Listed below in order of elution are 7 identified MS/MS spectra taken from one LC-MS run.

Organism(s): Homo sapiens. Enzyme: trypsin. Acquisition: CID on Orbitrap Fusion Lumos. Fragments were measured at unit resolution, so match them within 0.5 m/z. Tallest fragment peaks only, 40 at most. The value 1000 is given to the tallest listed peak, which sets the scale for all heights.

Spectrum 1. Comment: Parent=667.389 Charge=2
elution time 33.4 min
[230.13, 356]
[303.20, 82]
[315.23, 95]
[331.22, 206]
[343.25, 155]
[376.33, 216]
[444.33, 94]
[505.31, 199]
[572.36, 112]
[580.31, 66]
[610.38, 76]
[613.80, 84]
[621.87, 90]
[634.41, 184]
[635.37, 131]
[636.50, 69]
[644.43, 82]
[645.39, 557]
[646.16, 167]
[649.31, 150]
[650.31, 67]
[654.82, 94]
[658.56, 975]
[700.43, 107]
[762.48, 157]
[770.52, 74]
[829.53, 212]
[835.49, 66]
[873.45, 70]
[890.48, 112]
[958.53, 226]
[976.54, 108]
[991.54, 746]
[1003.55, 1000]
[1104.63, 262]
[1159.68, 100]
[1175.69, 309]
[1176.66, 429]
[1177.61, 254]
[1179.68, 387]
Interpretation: [TMT6plex]-ITQQEEK[TMT6plex] (prob. 99%)
PTMs: a TMT 6/10/11-plex tag on the N-terminus and a TMT 6/10/11-plex tag on K7
Theoretical neutral mass: 1332.7655 Da
Share of listed intensity explained: 41%
Peak assignments: y1 at 376.33, y2 at 505.31, y3 at 634.41, y4 at 762.48, y5 at 890.48, y6 at 991.54, b1 at 343.25, b2 at 444.33, b3 at 572.36, b4 at 700.43, b5 at 829.53, b6 at 958.53, y5-17 at 873.45, a1 at 315.23, p-18^2 at 658.56

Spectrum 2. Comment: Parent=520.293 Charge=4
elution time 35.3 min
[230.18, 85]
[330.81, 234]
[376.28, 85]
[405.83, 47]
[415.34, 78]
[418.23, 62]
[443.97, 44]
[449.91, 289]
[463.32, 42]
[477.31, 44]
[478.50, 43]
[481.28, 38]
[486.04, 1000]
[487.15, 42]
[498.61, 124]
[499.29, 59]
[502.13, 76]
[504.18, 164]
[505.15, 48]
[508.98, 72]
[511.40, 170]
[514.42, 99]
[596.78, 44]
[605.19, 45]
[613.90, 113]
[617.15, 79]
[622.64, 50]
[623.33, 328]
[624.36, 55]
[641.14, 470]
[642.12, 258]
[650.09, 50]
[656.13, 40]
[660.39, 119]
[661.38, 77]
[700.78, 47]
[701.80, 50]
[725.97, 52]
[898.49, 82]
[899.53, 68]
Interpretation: [TMT6plex]-RIEEEK[TMT6plex]PDC[Carbamidomethyl]SK[TMT6plex] (prob. 99%)
PTMs: a TMT 6/10/11-plex tag on the N-terminus, a TMT 6/10/11-plex tag on K6, carbamidomethylation on C9 and a TMT 6/10/11-plex tag on K11
Theoretical neutral mass: 2077.1446 Da
Share of listed intensity explained: 37%
Peak assignments: y1 at 376.28, y2 at 463.32, y3 at 623.33, y5^2 at 418.23, y6^2 at 596.78, y8^2 at 725.97, b2 at 499.29, b5^2 at 443.97, b6^2 at 622.64, b8^3 at 486.04, b2-18 at 481.28, y3 13C at 624.36

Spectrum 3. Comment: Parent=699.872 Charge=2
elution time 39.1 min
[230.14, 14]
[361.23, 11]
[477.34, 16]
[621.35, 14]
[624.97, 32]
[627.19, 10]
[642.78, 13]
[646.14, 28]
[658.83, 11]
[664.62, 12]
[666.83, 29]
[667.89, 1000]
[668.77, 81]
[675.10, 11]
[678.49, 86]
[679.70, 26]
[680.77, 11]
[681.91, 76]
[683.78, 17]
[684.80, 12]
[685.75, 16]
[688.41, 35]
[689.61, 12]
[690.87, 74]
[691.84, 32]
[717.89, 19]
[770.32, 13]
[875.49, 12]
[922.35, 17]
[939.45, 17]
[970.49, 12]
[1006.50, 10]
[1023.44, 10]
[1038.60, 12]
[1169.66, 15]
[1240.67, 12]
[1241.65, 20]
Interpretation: [TMT6plex]-MVGEM[Oxidation]ETK[TMT6plex] (prob. 90%)
PTMs: a TMT 6/10/11-plex tag on the N-terminus, oxidation on M5 and a TMT 6/10/11-plex tag on K8
Theoretical neutral mass: 1397.7300 Da
Share of listed intensity explained: 6%
Peak assignments: b4 at 646.14, p-18^2 at 690.87

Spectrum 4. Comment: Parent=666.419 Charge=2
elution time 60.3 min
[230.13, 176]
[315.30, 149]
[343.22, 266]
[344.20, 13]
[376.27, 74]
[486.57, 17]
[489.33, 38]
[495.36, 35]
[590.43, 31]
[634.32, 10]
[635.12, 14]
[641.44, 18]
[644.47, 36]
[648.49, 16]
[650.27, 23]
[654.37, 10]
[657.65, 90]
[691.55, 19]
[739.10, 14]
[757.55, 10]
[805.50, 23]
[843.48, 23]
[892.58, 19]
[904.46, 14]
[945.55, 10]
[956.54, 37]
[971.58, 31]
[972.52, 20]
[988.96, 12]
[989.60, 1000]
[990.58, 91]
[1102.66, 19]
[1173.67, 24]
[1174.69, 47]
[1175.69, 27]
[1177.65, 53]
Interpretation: [TMT6plex]-IPSNTTLK[TMT6plex] (prob. 99%)
PTMs: a TMT 6/10/11-plex tag on the N-terminus and a TMT 6/10/11-plex tag on K8
Theoretical neutral mass: 1330.8226 Da
Share of listed intensity explained: 76%
Peak assignments: y1 at 376.27, y2 at 489.33, y3 at 590.43, y5 at 805.50, y7 at 989.60, y7^2 at 495.36, b1 at 343.22, b4 at 641.44, b6 at 843.48, b7 at 956.54, y7-18 at 971.58, a1 at 315.30, p-18^2 at 657.65, y7 13C at 990.58

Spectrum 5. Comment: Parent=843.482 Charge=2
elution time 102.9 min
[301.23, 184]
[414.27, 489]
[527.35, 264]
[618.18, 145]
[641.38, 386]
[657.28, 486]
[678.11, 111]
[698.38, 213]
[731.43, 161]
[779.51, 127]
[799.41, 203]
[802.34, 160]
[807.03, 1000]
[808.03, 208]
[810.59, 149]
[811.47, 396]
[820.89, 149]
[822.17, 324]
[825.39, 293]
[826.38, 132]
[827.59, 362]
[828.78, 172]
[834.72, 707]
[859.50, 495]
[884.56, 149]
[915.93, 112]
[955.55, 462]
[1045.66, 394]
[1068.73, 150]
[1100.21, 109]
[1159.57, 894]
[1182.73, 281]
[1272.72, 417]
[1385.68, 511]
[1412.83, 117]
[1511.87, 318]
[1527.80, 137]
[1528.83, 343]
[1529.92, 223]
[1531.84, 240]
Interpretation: [TMT6plex]-ALLNGEGAINMVVR (prob. 99%)
PTMs: a TMT 6/10/11-plex tag on the N-terminus
Theoretical neutral mass: 1684.9497 Da
Share of listed intensity explained: 64%
Peak assignments: y5 at 618.18, y6 at 731.43, y7 at 802.34, y8 at 859.50, y10 at 1045.66, y11 at 1159.57, y12 at 1272.72, y13 at 1385.68, b1 at 301.23, b2 at 414.27, b3 at 527.35, b4 at 641.38, b5 at 698.38, b6 at 827.59, b7 at 884.56, b8 at 955.55, b9 at 1068.73, b10 at 1182.73, b12 at 1412.83, b13 at 1511.87, b6-17 at 810.59, a6 at 799.41, p-18^2 at 834.72, b6 13C at 828.78

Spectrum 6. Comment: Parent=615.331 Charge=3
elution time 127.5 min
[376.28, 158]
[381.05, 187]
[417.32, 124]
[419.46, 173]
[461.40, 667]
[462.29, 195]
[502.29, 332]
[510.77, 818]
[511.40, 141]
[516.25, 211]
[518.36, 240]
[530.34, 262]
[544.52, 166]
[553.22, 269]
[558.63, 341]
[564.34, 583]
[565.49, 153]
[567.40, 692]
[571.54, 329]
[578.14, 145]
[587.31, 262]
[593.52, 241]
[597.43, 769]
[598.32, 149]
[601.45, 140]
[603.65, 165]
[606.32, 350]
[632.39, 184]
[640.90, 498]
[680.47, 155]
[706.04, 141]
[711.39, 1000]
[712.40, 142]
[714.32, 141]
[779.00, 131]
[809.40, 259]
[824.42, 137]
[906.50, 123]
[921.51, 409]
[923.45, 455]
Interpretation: [TMT6plex]-YLSSENPLFFELR (prob. 99%)
PTMs: a TMT 6/10/11-plex tag on the N-terminus
Theoretical neutral mass: 1842.9719 Da
Share of listed intensity explained: 55%
Peak assignments: y3 at 417.32, y4 at 564.34, y5 at 711.39, y6 at 824.42, y7 at 921.51, y7^2 at 461.40, y8^2 at 518.36, b4 at 680.47, b5 at 809.40, b6 at 923.45, b7^2 at 510.77, b8^2 at 567.40, b9^2 at 640.90, b10^2 at 714.32, b11^2 at 779.00, y4 13C at 565.49, y5 13C at 712.40

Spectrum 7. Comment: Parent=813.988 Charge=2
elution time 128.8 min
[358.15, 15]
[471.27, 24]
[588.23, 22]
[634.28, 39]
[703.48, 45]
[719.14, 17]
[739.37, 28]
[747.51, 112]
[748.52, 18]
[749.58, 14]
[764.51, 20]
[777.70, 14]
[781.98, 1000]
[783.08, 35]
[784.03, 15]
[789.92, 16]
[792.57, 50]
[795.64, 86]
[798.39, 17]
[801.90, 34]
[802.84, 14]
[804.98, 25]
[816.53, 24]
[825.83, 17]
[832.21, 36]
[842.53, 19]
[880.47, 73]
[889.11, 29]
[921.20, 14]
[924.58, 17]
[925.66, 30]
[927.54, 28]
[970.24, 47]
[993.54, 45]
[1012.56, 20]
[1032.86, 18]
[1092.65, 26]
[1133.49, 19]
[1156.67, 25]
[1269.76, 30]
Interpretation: [TMT6plex]-QLYLPM[Oxidation]LFK[TMT6plex] (prob. 90%)
PTMs: a TMT 6/10/11-plex tag on the N-terminus, oxidation on M6 and a TMT 6/10/11-plex tag on K9
Theoretical neutral mass: 1625.9621 Da
Share of listed intensity explained: 19%
Peak assignments: y5 at 880.47, y6 at 993.54, y7 at 1156.67, y8 at 1269.76, b2 at 471.27, b3 at 634.28, b4 at 747.51, a5 at 816.53, p-18^2 at 804.98, b4 13C at 748.52